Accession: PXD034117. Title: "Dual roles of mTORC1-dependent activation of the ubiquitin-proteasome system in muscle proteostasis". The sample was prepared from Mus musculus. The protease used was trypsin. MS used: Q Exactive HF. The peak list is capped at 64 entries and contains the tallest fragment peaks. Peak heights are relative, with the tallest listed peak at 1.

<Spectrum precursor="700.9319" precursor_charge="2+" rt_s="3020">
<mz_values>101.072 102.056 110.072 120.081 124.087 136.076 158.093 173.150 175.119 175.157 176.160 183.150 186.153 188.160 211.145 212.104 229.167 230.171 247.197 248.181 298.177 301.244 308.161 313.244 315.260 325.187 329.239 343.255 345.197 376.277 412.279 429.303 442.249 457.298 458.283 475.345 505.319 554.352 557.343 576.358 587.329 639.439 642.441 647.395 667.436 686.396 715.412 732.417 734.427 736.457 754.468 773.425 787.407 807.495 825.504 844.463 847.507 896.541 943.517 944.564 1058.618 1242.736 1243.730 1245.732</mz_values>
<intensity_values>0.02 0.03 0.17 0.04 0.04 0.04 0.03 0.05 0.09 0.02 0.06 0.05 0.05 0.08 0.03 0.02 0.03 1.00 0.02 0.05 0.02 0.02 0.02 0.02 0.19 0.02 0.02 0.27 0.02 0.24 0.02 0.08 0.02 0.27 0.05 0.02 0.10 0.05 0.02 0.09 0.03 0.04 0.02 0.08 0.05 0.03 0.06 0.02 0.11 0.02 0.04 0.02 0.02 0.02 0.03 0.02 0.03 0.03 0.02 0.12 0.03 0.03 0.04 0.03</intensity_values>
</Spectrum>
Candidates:
- (tmt)-LNPLSAAEK(tmt) [99%]
Mods: a TMT 6/10/11-plex tag on the N-terminus and a TMT 6/10/11-plex tag on K9
Formula: C57[13C]8H111N13[15N]2O18
Precursor mass error: +3.7 ppm
Bonds covered: 8 of 8
Protein's organism: Mus musculus
Assignments:
102.056,imm E
183.150,int PL-CO
211.145,int PL
212.104,int NP
230.171,cleaved tag
298.177,int PLS
315.260,a1
325.187,int NPL
343.255,b1
376.277,y1
429.303,a2
457.298,b2
505.319,y2
554.352,b3
576.358,y3
639.439,a4
647.395,y4
667.436,b4
734.427,y5
736.457,b5-H2O
754.468,b5
807.495,b6-H2O
825.504,b6
847.507,y6
896.541,b7
944.564,y7